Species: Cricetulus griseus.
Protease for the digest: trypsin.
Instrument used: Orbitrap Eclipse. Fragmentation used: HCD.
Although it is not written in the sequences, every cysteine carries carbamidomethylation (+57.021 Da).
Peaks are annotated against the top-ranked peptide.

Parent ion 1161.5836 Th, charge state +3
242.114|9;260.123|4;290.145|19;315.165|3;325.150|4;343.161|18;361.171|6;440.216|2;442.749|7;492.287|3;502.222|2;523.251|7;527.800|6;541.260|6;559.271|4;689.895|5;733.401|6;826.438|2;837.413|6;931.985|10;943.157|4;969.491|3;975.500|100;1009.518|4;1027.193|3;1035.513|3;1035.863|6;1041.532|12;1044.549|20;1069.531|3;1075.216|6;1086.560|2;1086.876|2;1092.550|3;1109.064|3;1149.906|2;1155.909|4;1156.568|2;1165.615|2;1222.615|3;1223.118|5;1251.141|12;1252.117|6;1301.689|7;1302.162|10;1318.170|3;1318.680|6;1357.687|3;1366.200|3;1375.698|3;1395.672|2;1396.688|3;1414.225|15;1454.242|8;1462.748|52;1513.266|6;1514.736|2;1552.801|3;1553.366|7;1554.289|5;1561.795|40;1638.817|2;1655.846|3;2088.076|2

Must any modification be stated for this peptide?
No, none.

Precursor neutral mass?
Neutral mass: 3481.729 Da; formula: (m/z − 1.00728) × 3.

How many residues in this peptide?
The peptide has 34 residues.

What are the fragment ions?
y2 +DR: 290.15
y4 +PD: 502.22
y7²⁺ +IIR: 442.75
y8²⁺ +V: 492.29
y9²⁺ +A: 527.80
y12²⁺ +PQV: 689.90
y13²⁺ +S: 733.40
y15²⁺ +GE: 826.44
y17²⁺ +PN: 931.99
y19 +PQ: 2088.08
y19²⁺: 1044.55
y20²⁺ +E: 1109.06
y21²⁺ +L: 1165.62
y23²⁺ +GG: 1222.62
y24²⁺ +G: 1251.14
y27²⁺ +PQT: 1414.23
y28²⁺ +P: 1462.75
y29²⁺ +T: 1513.27
y30²⁺ +P: 1561.80
y31³⁺ +T: 1075.22
y32²⁺ +S: 1655.85
b3 +TAS: 260.12
b4 +T: 361.17
b6 +PT: 559.27
b15: 1395.67
y28-NH3²⁺: 1454.24
y30-H2O²⁺: 1552.80
b3-H2O: 242.11
b4-H2O: 343.16
b5-H2O: 440.22
b6-H2O: 541.26
parent-NH3³⁺: 1155.91
y23²⁺+i: 1223.12

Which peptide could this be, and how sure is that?
* TASTPTPPQTGGGLEPQPNGESPQVAVIIRPDDR 99%